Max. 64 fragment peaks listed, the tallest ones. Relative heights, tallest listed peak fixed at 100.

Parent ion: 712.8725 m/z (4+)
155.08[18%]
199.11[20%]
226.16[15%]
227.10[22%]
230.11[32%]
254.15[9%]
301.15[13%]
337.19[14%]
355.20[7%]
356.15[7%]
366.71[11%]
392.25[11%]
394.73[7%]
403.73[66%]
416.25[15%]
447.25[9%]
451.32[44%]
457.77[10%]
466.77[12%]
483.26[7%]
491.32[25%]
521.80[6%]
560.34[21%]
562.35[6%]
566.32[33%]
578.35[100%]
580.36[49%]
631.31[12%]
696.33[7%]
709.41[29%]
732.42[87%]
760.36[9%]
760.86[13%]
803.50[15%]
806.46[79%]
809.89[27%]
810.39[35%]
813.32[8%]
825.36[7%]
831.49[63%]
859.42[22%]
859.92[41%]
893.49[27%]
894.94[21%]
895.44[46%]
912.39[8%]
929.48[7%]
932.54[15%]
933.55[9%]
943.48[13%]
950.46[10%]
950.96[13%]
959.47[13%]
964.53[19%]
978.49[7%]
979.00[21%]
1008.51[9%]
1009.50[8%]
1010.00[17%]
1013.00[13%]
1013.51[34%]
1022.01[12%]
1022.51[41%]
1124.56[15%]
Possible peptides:
- [TMTpro]-SVSPGVTQAVVEEHC[Carbamidomethyl]ASPEEK[TMTpro] | 99%
Modified residues: a TMTpro tag on the N-terminus, carbamidomethylation on C15 and a TMTpro tag on K21; Chemical formula: C109[13C]14H200N28[15N]4O42S; Bond coverage: 18 of 20; Organism: Mus musculus; Observed mass: 2847.461 Da
Fragment matches:
155.08	internal PG
199.11	internal PE-CO
227.10	internal PE
230.11	internal TQ
254.15	internal PGV
301.15	internal TQA
355.20	internal PGVT
356.15	internal PEE
392.25	b1
394.73	y4-H2O++
403.73	y4++
447.25	y5++
451.32	y1
483.26	internal PGVTQ
491.32	b2
560.34	b3-H2O
562.35	y2-H2O
578.35	b3
580.36	y2
631.31	y8++
709.41	y3
732.42	b5
760.36	y10++
760.86	y10++ iso1
803.50	a6
806.46	y4
809.89	y11++
810.39	y11++ iso1
831.49	b6
859.42	y12++
859.92	y12++ iso1
893.49	y5
894.94	y13++
895.44	y13++ iso1
932.54	b7
950.46	y14-NH3++
950.96	y14-NH3++ iso1
964.53	y6
978.49	b16++
1009.50	y15++
1010.00	y15++ iso1
1013.00	b17-H2O++
1013.51	b17-NH3++
1022.01	b17++
1124.56	y7

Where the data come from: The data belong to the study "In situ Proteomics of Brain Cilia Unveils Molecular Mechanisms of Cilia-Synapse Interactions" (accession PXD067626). The sample was taken from Mus musculus. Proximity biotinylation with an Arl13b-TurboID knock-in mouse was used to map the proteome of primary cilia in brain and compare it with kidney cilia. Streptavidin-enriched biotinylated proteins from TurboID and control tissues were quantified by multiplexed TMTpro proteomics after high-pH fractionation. Experimental condition: extract: streptavidin-enriched biotinylated proteins; fraction: fraction 3. Cleavage enzyme: trypsin. Precursors were fragmented using HCD.